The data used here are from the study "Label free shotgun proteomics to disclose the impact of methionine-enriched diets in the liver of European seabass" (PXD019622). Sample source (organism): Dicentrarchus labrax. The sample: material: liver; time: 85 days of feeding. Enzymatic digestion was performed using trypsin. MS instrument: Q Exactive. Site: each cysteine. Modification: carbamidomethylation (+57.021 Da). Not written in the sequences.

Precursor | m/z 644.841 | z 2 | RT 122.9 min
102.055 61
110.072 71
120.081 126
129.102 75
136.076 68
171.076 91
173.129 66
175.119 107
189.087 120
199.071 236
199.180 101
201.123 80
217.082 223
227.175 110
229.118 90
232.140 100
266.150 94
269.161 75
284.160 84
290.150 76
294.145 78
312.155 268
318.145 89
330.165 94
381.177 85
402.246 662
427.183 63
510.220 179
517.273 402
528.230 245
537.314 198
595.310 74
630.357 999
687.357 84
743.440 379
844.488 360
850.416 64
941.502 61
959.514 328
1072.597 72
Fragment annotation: 175.119 (y1 +R) | 232.140 (y2 +G) | 402.246 (y4 +GL) | 517.273 (y5 +D) | 630.357 (y6 +L) | 743.440 (y7 +I) | 844.488 (y8 +T) | 959.514 (y9 +D) | 1072.597 (y10 +L) | 217.082 (b2 +ES) | 330.165 (b3 +L) | 941.502 (y9-H2O) | 199.071 (b2-H2O) | 312.155 (b3-H2O) | 427.183 (b4-H2O) | 528.230 (b5-H2O) | 102.055 (a1) | 189.087 (a2) | 173.129 (SL-CO internal) | 199.180 (IL-CO internal) | 201.123 (SL internal) | 227.175 (IL internal) | 229.118 (LD internal)
Possible peptides:
1) ESLDTILDGLGR, probability 0.99
Formula: C54H93N15O21 | Cleavages seen: 9 of 11 | From protein: COMM domain-containing protein (commd9, A0A8P4K4G7) | Residues: 171-182 | Taxon: Dicentrarchus labrax | Precursor neutral mass: 1287.667 Da | Stretches of unproven order: E1-S2, G9-L10